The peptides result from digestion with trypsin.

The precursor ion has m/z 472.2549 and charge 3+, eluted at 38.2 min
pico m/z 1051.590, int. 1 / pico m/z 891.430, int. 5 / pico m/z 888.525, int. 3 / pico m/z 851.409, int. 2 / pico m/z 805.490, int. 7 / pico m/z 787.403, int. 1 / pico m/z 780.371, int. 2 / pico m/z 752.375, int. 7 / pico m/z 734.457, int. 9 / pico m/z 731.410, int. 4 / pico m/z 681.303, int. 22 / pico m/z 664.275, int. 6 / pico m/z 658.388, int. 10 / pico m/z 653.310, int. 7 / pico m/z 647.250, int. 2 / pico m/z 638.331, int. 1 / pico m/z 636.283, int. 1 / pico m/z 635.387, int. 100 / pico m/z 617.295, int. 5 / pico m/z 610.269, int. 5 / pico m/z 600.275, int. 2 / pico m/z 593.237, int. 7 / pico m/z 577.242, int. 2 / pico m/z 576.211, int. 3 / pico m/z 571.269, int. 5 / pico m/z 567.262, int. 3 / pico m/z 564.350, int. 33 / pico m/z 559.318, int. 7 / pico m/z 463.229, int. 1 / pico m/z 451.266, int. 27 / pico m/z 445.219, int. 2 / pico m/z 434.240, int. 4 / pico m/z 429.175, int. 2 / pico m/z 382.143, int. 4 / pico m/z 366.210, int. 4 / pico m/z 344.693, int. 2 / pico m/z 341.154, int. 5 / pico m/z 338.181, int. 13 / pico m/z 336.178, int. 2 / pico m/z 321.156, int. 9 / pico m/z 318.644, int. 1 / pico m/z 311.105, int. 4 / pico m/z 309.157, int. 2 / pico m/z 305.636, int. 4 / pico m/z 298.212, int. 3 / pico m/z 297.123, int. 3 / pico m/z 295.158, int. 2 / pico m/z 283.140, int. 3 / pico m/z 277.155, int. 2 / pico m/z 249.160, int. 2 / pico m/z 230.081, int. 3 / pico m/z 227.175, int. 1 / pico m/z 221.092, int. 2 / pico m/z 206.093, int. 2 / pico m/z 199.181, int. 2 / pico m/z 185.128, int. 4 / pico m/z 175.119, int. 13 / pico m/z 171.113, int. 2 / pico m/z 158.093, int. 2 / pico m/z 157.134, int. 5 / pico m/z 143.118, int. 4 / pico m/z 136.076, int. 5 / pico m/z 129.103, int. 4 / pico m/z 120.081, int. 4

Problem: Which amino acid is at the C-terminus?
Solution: Residue: arginine (R).

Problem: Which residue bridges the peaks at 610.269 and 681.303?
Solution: The gap equals 71.034 and corresponds to alanine (A), which has a residue mass of 71.037.

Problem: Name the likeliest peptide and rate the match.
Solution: NGKYM[+15.9949]AVALLYR
Conf.: 99%

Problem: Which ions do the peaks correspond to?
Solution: y5 635.39; y4 564.35; y3 451.27; b6 681.30; y1 175.12; y2 338.18; y6 734.46; y2-NH3 321.16; y7 805.49; b5-NH3 593.24; a6 653.31; a7 752.38; b6-NH3 664.28; AL-CO internal 157.13; b6^2 341.15; b5 610.27; imm. Y 136.08; AL internal 185.13; YM[+15.9949]A internal 382.14; y3-NH3 434.24; AV-CO internal 143.12; b5^2 305.64; YM[+15.9949] internal 311.11; y8-CH4SO 888.53; ALL internal 298.21; b3-NH3 283.14; b5-NH3^2 297.12; b8 851.41; y1-NH3 158.09; LY-CO internal 249.16; LL-CO internal 199.18; b4-H2O 445.22; LY internal 277.16; b7 780.37; AV internal 171.11; b4 463.23; LL internal 227.18; y9-CH4SO 1051.59

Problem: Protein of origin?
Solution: Tubulin alpha chain (SMACR_04628, A0A8S9A4Y9), residues 310 to 321.

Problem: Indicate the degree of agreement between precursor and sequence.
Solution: By calculation the m/z is 472.2552, which means an error of -0.7 ppm.

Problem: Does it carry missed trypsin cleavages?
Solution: No cut occurred after K3, so the count is 1.

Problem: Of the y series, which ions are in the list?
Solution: y1, y2, y3, y4, y5, y6 and y7.